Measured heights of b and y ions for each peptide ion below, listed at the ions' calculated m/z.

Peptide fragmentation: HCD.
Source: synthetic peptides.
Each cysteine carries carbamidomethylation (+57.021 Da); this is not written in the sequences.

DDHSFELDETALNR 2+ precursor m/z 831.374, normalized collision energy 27
(175.119, 99) <y1>, (289.162, 105) <y2>, (368.120, 688) <b3>, (402.246, 84) <y3>, (455.152, 587) <b4>, (473.283, 111) <y4>, (574.331, 199) <y5>, (602.221, 180) <b5>
(703.373, 366) <y6>, (716.347, 1000) <y12++>, (731.263, 454) <b6>, (773.860, 325) <y13++>, (818.400, 548) <y7>, (844.347, 225) <b7>, (931.484, 564) <y8>, (959.374, 176) <b8>
(1060.527, 651) <y9>, (1088.417, 81) <b9>, (1189.464, 55) <b10>, (1207.595, 720) <y10>, (1260.501, 54) <b11>, (1294.627, 850) <y11>, (1373.586, 44) <b12>, (1487.629, 35) <b13>

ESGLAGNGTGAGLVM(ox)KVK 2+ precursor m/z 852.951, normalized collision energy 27
(147.113, 243) <y1>, (246.181, 188) <y2>, (274.103, 336) <b3>, (374.276, 83) <y3>, (387.187, 275) <b4>, (458.225, 383) <b5>, (515.246, 74) <b6>, (521.312, 306) <y4>
(620.380, 109) <y5>, (624.342, 327) <y13++>, (629.289, 58) <b7>, (659.861, 646) <y14++>, (716.403, 192) <y15++>, (744.914, 498) <y16++>, (779.898, 122) <b17++>, (788.430, 411) <y17++>
(790.486, 344) <y7>, (918.544, 527) <y9>, (1019.592, 241) <y10>, (1076.613, 668) <y11>, (1190.656, 271) <y12>, (1247.678, 1000) <y13>, (1318.715, 704) <y14>

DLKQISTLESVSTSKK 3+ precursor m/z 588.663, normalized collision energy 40
(147.113, 302) <y1>, (229.118, 118) <b2>, (275.208, 313) <y2>, (275.663, 21) <y5++>, (325.198, 35) <y6++>, (343.198, 42) <b6++>, (357.213, 125) <b3>, (362.240, 402) <y3>
(433.235, 16) <y8++>, (463.287, 315) <y4>, (485.272, 484) <b4>, (550.320, 1000) <y5>, (598.356, 251) <b5>, (640.359, 24) <y12++>, (649.388, 261) <y6>, (685.388, 64) <b6>
(736.420, 766) <y7>, (768.436, 167) <y14++>, (786.436, 152) <b7>, (865.463, 496) <y8>, (899.520, 51) <b8>, (978.547, 98) <y9>, (1079.594, 52) <y10>, (1166.626, 42) <y11>

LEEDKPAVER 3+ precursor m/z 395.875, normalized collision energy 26
(175.119, 70) <y1>, (243.134, 138) <b2>, (286.164, 111) <y5++>, (304.162, 53) <y2>, (350.211, 115) <y6++>, (372.177, 7) <b3>, (403.230, 66) <y3>, (407.725, 84) <y7++>
(472.246, 162) <y8++>, (474.267, 113) <y4>, (487.203, 7) <b4>, (536.767, 440) <y9++>, (571.320, 1000) <y5>, (699.415, 52) <y6>, (814.442, 57) <y7>, (943.484, 4) <y8>

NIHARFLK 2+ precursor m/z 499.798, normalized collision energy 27
(147.113, 251) <y1>, (228.134, 92) <b2>, (260.197, 42) <y2>, (365.193, 162) <b3>, (370.204, 102) <b6++>, (386.235, 1000) <y6++>, (426.746, 223) <b7++>, (442.777, 230) <y7++>
(563.366, 68) <y4>, (592.331, 45) <b5>, (634.404, 333) <y5>, (739.400, 57) <b6>, (771.462, 702) <y6>, (852.484, 222) <b7>

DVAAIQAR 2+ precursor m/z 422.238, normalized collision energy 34
(175.119, 129) <y1>, (215.103, 375) <b2>, (244.153, 20) <y4++>, (246.156, 60) <y2>, (279.672, 1) <y5++>, (286.140, 137) <b3>, (374.215, 163) <y3>, (487.299, 280) <y4>
(558.336, 366) <y5>, (629.373, 1000) <y6>, (728.441, 1) <y7>